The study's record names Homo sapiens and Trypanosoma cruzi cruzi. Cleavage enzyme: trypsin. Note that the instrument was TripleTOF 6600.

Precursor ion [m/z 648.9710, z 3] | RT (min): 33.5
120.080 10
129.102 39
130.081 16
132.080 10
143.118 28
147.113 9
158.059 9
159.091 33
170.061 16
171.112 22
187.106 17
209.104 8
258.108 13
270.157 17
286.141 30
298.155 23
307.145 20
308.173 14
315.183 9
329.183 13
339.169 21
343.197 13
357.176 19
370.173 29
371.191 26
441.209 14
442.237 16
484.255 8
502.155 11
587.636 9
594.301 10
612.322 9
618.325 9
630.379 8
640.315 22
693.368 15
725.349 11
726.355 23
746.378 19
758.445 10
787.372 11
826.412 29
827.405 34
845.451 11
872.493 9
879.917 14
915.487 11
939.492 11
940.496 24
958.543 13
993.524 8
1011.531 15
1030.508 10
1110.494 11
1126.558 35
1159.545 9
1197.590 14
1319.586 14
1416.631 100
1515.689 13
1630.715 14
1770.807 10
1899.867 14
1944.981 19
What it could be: {"WKDVPC[Carbamidomethyl]EDKFSFVC[Carbamidomethyl]K": "almost certain"}
Modifications: carbamidomethylation on C6 and carbamidomethylation on C14
Elemental formula: C88H129N21O25S2
Theoretical neutral mass: 1943.8910 Da
Cleavages seen: 12 of 14
Source protein: Lithostathine-1-alpha (REG1A, P05451)
Species: Homo sapiens
Order not fixed by the main ion series: S11-V13
Peak identities: 120.080 [imm F] | 129.102 [y1-H2O] | 147.113 [y1] | 159.091 [imm W] | 298.155 [b2-NH3] | 307.145 [y2] | 315.183 [b2] | 343.197 [int(KDV)] | 640.315 [y5] | 787.372 [y6] | 879.917 [y14²⁺] | 915.487 [y7] | 1030.508 [y8] | 1159.545 [y9] | 1319.586 [y10] | 1416.631 [y11] | 1515.689 [y12] | 1630.715 [y13]